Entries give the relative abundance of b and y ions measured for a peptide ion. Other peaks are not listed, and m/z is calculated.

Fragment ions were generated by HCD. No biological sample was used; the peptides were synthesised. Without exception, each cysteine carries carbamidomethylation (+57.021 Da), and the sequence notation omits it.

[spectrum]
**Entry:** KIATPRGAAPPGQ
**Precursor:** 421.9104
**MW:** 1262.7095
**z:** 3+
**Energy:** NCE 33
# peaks
[147.08,32] <y1>, [204.10,8] <y2>, [242.19,3] <b2>
[301.15,7] <y3>, [398.20,5] <y4>, [398.25,4] <b8 2+>
[433.76,100] <b9 2+>, [482.29,19] <b10 2+>, [530.82,3] <b11 2+>
[559.33,10] <b12 2+>, [866.52,9] <b9>

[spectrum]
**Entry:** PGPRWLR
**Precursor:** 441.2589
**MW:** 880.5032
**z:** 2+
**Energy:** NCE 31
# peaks
[155.08,18] <b2>, [175.12,100] <y1>, [288.20,7] <y2>
[297.66,2] <b5 2+>, [354.20,3] <b6 2+>, [364.22,12] <y5 2+>
[392.73,21] <y6 2+>, [408.24,11] <b4>, [474.28,19] <y3>
[594.31,12] <b5>, [707.40,46] <b6>, [727.44,2] <y5>
[784.46,3] <y6>

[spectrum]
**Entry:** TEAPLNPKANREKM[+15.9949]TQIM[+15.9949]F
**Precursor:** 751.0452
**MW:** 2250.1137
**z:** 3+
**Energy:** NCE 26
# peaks
[166.09,6] <y1>, [231.10,94] <b2>, [302.13,41] <b3>
[313.12,21] <y2>, [426.21,3] <y3>, [626.31,6] <b6>
[798.91,3] <b14 2+>, [813.41,21] <y13 2+>, [870.43,12] <y14 2+>
[913.46,9] <b16 2+>, [926.97,9] <y15 2+>, [970.01,24] <b17 2+>
[975.50,100] <y16 2+>, [1011.02,65] <y17 2+>, [1043.52,6] <b18 2+>

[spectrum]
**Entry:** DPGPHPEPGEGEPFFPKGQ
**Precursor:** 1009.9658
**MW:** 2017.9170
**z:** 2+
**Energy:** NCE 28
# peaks
[332.19,3] <y3>, [429.25,44] <y4>, [504.22,4] <b5>
[576.31,7] <y5>, [600.25,1] <b12 2+>, [648.78,2] <b13 2+>
[722.31,2] <b14 2+>, [730.32,3] <b7>, [795.85,1] <b15 2+>
[820.44,11] <y7>, [826.89,2] <y15 2+>, [875.42,3] <y16 2+>
[903.93,10] <y17 2+>, [936.93,3] <b18 2+>, [952.45,100] <y18 2+>
[1006.50,2] <y9>, [1013.43,1] <b10>, [1199.50,6] <b12>
[1289.62,4] <y12>, [1443.62,1] <b14>, [1515.71,3] <y14>
[1590.69,2] <b15>

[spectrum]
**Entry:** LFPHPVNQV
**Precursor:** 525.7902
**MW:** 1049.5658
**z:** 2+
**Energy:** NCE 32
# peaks
[118.09,41] <y1>, [261.16,69] <b2>, [360.19,10] <y3>
[495.27,27] <b4>, [556.31,98] <y5>, [691.39,18] <b6>
[790.42,100] <y7>, [805.44,35] <b7>, [933.49,30] <b8>

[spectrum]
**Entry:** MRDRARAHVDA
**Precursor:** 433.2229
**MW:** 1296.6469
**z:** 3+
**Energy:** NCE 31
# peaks
[205.08,75] <y2>, [280.14,25] <b4 2+>, [288.15,17] <b2>
[304.15,8] <y3>, [393.71,17] <b6 2+>, [403.18,42] <b3>
[429.23,17] <b7 2+>, [441.21,8] <y4>, [448.25,42] <y8 2+>
[497.76,100] <b8 2+>, [505.76,17] <y9 2+>, [547.29,25] <b9 2+>
[739.38,17] <y7>

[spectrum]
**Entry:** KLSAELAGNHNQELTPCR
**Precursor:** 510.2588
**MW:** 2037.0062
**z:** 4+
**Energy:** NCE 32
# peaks
[175.12,14] <y1>, [216.60,21] <y3 2+>, [242.19,4] <b2>
[267.13,5] <y4 2+>, [321.69,2] <b6 2+>, [329.22,1] <b3>
[335.15,7] <y2>, [341.19,2] <b10 3+>, [357.21,2] <b7 2+>
[400.26,6] <b4>, [421.89,3] <b12 3+>, [432.20,100] <y3>
[529.30,32] <b5>, [533.25,43] <y4>, [536.28,9] <b15 3+>
[568.30,10] <b11 2+>, [577.77,4] <y9 2+>, [632.33,31] <b12 2+>
[634.79,3] <y10 2+>, [642.38,25] <b6>, [646.33,17] <y5>
[663.30,12] <y11 2+>, [696.85,51] <b13 2+>, [698.82,17] <y12 2+>
[713.42,3] <b7>, [753.39,12] <b14 2+>, [755.36,2] <y13 2+>
[775.38,5] <y6>, [884.48,1] <b9>, [903.44,2] <y7>
[1017.48,4] <y8>, [1021.54,2] <b10>, [1135.59,1] <b11>

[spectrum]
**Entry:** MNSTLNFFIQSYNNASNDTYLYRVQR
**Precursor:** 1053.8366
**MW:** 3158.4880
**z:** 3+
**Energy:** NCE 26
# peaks
[175.12,6] <y1>, [246.09,28] <b2>, [333.12,11] <b3>
[361.21,3] <y5 2+>, [402.25,1] <y3>, [434.17,4] <b4>
[547.25,3] <b5>, [549.81,6] <y8 2+>, [661.30,4] <b6>
[707.86,6] <y11 2+>, [743.38,3] <y12 2+>, [800.40,5] <y13 2+>
[808.37,6] <b7>, [857.42,14] <y14 2+>, [938.95,15] <y15 2+>
[982.47,38] <y16 2+>, [1046.50,67] <y17 2+>, [1098.61,15] <y8>
[1103.04,61] <y18 2+>, [1176.57,100] <y19 2+>, [1250.11,56] <y20 2+>
[1307.13,91] <y21 2+>, [1363.67,29] <y22 2+>, [1414.19,18] <y23 2+>
[1414.71,25] <y11>, [1457.71,24] <y24 2+>, [1514.73,4] <y25 2+>

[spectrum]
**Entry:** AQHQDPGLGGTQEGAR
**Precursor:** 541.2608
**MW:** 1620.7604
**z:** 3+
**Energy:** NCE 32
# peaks
[175.12,7] <y1>, [200.10,3] <b2>, [246.16,2] <y2>
[280.64,4] <y5 2+>, [290.63,3] <b5 2+>, [303.18,26] <y3>
[331.17,5] <y6 2+>, [337.16,9] <b3>, [339.15,2] <b6 2+>
[367.66,17] <b7 2+>, [424.21,18] <b8 2+>, [432.22,33] <y4>
[444.73,2] <y9 2+>, [452.72,7] <b9 2+>, [465.22,10] <b4>
[481.23,4] <b10 2+>, [521.77,6] <y11 2+>, [531.75,3] <b11 2+>
[560.28,30] <y5>, [580.25,38] <b5>, [643.31,1] <y13 2+>
[661.33,15] <y6>, [677.30,1] <b6>, [718.35,30] <y7>
[734.32,63] <b7>, [775.37,100] <y8>, [847.41,15] <b8>
[888.45,6] <y9>, [904.43,5] <b9>, [945.47,4] <y10>
[961.45,3] <b10>